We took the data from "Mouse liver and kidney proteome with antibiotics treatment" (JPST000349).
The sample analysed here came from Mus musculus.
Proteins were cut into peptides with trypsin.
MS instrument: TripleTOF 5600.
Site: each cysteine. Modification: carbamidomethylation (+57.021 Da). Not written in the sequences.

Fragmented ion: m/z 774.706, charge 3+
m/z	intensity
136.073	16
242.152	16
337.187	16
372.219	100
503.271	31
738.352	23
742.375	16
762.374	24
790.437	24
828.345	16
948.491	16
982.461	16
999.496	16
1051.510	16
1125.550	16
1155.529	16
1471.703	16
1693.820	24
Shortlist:
- EFSFVQLSDAYSTGSSLMPQK (confidence 0.60)
Measured neutral mass: 2321.096 Da
Fragment matches:
- Y immonium, 136.073
- internal QL, 242.152
- y3, 372.219
- y4, 503.271
- b6, 738.352
- y9, 948.491